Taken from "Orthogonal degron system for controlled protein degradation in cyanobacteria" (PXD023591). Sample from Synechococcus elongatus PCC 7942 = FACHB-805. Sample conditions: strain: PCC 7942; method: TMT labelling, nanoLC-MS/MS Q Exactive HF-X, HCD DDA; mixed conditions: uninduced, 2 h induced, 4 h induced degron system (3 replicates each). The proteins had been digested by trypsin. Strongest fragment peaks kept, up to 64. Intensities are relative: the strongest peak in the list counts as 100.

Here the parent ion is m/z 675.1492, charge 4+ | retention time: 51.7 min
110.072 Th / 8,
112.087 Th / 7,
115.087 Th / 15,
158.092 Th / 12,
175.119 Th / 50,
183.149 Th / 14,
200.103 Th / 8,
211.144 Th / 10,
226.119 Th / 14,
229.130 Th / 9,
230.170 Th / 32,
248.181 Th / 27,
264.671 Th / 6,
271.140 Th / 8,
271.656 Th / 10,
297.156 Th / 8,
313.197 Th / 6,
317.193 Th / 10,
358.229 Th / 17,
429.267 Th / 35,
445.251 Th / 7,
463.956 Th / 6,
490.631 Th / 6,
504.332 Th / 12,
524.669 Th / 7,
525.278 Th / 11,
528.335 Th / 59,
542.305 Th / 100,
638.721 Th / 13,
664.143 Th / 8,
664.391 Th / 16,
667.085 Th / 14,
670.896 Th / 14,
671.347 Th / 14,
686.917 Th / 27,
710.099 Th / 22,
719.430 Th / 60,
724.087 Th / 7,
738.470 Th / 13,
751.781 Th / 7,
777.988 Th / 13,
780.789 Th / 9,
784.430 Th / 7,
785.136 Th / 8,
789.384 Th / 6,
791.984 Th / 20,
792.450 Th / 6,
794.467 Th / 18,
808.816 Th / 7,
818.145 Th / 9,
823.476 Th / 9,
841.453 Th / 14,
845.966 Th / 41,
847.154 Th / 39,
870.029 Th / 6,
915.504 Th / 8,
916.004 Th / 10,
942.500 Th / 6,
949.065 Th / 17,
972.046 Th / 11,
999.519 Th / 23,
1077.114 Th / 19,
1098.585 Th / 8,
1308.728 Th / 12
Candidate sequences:
- [TMT6plex]-QAVPLLRPERPLVGTGLEPQAAR (prob. 0.99)
PTMs: a TMT 6/10/11-plex tag on the N-terminus
Theoretical neutral mass: 2696.5653 Da
Precursor mass error: +0.9 ppm
Intensity explained: 79%
Cleavages seen: 17 of 22
Observed mass: 2696.568 Da
Stretches of unproven order: P4-L5, L6-R7, P8-R10, P11-L12
Marked peaks: 112.087 [imm. R-NH3]; 158.092 [y(1)-NH3]; 175.119 [y(1)]; 183.149 [int. PL-CO]; 200.103 [int. QA]; 211.144 [int. PL]; 226.119 [int. PQ]; 229.130 [y(2)-NH3]; 230.170 [cleaved tag]; 271.140 [int. QAA]; 271.656 [y(5)^2]; 297.156 [int. PQA]; 317.193 [y(3)]; 358.229 [b(1)]; 429.267 [b(2)]; 445.251 [y(4)]; 463.956 [b(10)^3]; 504.332 [b(7)^2]; 525.278 [y(5)-NH3]; 528.335 [b(3)]; 542.305 [y(5)]; 638.721 [b(16)^3]; 670.896 [prec-NH3^4]; 671.347 [y(6)]; 686.917 [b(10)-NH3^2]; 719.430 [b(18)^3]; 724.087 [y(20)^3]; 738.470 [b(5)]; 751.781 [b(19)^3]; 780.789 [y(22)^3]; 784.430 [y(7)]; 791.984 [b(12)-NH3^2]; 794.467 [b(20)^3]; 818.145 [b(21)^3]; 841.453 [y(8)]; 845.966 [y(16)^2]; 870.029 [b(14)-NH3^2]; 915.504 [y(17)-NH3^2]; 916.004 [y(17)-NH3^2 iso1]; 942.500 [y(9)]; 949.065 [b(16)-NH3^2]; 972.046 [y(18)-NH3^2]; 999.519 [y(10)]; 1077.114 [y(20)-NH3^2]; 1098.585 [y(11)]; 1308.728 [y(13)]